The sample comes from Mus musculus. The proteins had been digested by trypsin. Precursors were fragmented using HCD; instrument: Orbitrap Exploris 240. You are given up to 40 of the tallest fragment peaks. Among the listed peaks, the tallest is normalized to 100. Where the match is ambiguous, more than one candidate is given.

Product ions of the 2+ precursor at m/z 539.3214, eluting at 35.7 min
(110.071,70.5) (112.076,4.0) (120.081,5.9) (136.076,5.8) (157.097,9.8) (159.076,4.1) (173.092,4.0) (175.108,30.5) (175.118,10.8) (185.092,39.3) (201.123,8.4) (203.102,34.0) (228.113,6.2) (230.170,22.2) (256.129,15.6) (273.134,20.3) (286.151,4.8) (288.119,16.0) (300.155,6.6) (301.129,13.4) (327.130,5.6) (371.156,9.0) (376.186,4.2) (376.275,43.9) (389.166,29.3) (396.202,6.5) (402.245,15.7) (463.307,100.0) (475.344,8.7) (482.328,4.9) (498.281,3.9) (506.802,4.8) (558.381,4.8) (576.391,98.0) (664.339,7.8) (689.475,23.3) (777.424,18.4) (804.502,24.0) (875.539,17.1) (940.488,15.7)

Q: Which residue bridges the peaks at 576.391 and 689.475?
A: The gap amounts to 113.084; the matching residue is leucine or isoleucine (L/I) at residue mass 113.084.

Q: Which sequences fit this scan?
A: TTADILSK(tmt)
Reliability: 99%

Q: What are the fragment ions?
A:
463.31	y2
576.39	y3
376.28	y1
185.09	b2-H2O
203.10	b2
175.11	a2
389.17	b4
804.50	y5
689.48	y4
230.17	intact tag
875.54	y6
288.12	TAD internal
256.13	b3-H2O
371.16	b4-H2O
201.12	LS internal
300.16	ADI internal
558.38	y3-H2O
173.09	TA internal

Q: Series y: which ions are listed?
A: y1, y2, y3, y4, y5 and y6.

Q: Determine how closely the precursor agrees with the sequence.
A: The theoretical value, m/z 539.3213, yields a relative error of +0.2 ppm.

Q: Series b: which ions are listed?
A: b2 and b4.

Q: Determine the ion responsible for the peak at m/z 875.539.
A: m/z: 875.539 | Ion: y6 | Description: the last 6 residues (ADILSK), charge 1+